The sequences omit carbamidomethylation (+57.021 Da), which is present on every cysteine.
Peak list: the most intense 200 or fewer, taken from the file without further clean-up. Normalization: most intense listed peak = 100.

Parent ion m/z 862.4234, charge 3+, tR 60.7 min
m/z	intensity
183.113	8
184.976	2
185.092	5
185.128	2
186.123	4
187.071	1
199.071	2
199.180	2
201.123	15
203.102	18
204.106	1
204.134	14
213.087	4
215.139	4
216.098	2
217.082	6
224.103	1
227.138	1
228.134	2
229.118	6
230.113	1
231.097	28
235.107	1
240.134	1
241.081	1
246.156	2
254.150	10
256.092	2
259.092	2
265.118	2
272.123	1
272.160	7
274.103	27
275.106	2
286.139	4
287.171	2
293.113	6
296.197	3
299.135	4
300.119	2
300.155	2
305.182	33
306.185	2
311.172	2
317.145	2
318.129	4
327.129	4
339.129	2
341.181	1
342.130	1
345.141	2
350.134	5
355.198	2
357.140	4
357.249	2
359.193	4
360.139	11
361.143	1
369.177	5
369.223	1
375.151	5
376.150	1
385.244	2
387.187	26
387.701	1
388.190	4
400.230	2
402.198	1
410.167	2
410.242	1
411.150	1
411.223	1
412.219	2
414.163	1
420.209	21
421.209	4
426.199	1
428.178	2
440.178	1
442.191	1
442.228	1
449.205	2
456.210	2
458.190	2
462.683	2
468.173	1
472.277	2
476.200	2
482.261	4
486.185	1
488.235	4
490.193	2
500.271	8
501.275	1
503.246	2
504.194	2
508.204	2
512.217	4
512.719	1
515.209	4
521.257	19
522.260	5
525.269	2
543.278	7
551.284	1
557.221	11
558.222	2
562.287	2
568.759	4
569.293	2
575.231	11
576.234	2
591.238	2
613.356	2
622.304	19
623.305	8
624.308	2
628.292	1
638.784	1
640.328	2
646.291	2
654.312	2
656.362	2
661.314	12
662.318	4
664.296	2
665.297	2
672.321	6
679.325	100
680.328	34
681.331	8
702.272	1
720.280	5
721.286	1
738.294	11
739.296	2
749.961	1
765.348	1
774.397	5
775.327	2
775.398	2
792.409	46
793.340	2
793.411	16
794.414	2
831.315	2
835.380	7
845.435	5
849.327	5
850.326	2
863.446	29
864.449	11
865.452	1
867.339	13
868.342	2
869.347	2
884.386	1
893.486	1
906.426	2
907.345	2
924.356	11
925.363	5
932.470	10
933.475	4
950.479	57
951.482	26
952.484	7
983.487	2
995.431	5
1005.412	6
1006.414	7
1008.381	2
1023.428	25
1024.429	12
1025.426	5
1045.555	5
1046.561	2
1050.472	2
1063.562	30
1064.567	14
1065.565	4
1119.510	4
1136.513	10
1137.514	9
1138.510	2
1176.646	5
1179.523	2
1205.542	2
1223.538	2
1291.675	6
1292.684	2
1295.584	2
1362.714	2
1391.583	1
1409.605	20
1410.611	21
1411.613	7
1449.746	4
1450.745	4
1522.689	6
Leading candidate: TEESGAYEGVLSADILSALGTTDTGK (very high, 99%)
Precursor mass error: +3.5 ppm; Explained intensity: 81%; Backbone bonds with an ion: 21 of 25; Neutral mass: 2584.248 Da; Order not fixed by the main ion series: T1-E2, S4-G5, S17-A18, G25-K26
Ion assignments: internal-LS-H2O (183.113) | internal-AL (185.128) | y2-H2O+ (186.123) | internal-EG (187.071) | internal-ES-H2O (199.071) | internal-LS (201.123) | a2+ (203.102) | a2+ iso1 (204.106) | y2+ (204.134) | b2-H2O+ (213.087) | internal-SGA (216.098) | internal-ES (217.082) | internal-DI (229.118) | b2+ (231.097) | internal-AY (235.107) | internal-EE-H2O (241.081) | internal-LSA-H2O (254.150) | internal-ESG-H2O (256.092) | internal-EE (259.092) | internal-YE-CO (265.118) | internal-LSA (272.160) | internal-ESG (274.103) | internal-ESG iso1 (275.106) | internal-EGV (286.139) | y3-H2O+ (287.171) | internal-YE (293.113) | internal-TTD-H2O (300.119) | internal-ADI (300.155) | y3+ (305.182) | y3+ iso1 (306.185) | internal-TTD (318.129) | b3-H2O+ (342.130) | internal-ESGA (345.141) | internal-YEG (350.134) | b3+ (360.139) | b3+ iso1 (361.143) | internal-GTTD (375.151) | internal-ILSA (385.244) | internal-LSAD (387.187) | y8-H2O++ (387.701) | internal-LSAD iso1 (388.190) | y4-H2O+ (402.198) | y4+ (420.209) | y4+ iso1 (421.209) | internal-YEGV (449.205) | a5+ (476.200) | b5-H2O+ (486.185) | y5-H2O+ (503.246) | b5+ (504.194) | y5+ (521.257) | y5+ iso1 (522.260) | b6-H2O+ (557.221) | b6-H2O+ iso1 (558.222) | b6+ (575.231) | b6+ iso1 (576.234) | y6+ (622.304) | y6+ iso1 (623.305) | y6+ iso2 (624.308) | y7-H2O+ (661.314) | y7-H2O+ iso1 (662.318) | y7+ (679.325) | y7+ iso1 (680.328) | y7+ iso2 (681.331) | b7-H2O+ (720.280) | b7-H2O+ iso1 (721.286) | b7+ (738.294) | b7+ iso1 (739.296) | y8-H2O+ (774.397) | y8-H2O+ iso1 (775.398) | y8+ (792.409) | y8+ iso1 (793.411) | y8+ iso2 (794.414) | y9-H2O+ (845.435) | b8-H2O+ (849.327) | b8-H2O+ iso1 (850.326) | b8+ (867.339) | b8+ iso1 (868.342) | b8+ iso2 (869.347) | b9+ (924.356) | b9+ iso1 (925.363) | y10-H2O+ (932.470) | y10-H2O+ iso1 (933.475) | y10+ (950.479) | y10+ iso1 (951.482) | y10+ iso2 (952.484) | a10+ (995.431) | b10-H2O+ (1005.412) | b10-H2O+ iso1 (1006.414) | b10+ (1023.428) | b10+ iso1 (1024.429) | b10+ iso2 (1025.426) | y11-H2O+ (1045.555) | y11-H2O+ iso1 (1046.561) | y11+ (1063.562) | y11+ iso1 (1064.567) | y11+ iso2 (1065.565) | b11+ (1136.513) | b11+ iso1 (1137.514) | b11+ iso2 (1138.510) | y12+ (1176.646) | b12-H2O+ (1205.542) | b12+ (1223.538) | y13+ (1291.675) | y13+ iso1 (1292.684) | y14+ (1362.714) | b14-H2O+ (1391.583) | b14+ (1409.605) | b14+ iso1 (1410.611) | b14+ iso2 (1411.613) | y15+ (1449.746) | y15+ iso1 (1450.745) | b15+ (1522.689)

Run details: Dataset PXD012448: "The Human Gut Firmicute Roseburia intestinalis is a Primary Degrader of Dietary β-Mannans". Species sampled: Roseburia intestinalis L1-82. The sample: strain: L1-82; genome: PRJNA30005; medium: YCFA with 0.5% acetylated galactoglucomannan; time: mid-exponential phase. Enzyme: trypsin. These are HCD spectra acquired on Q Exactive.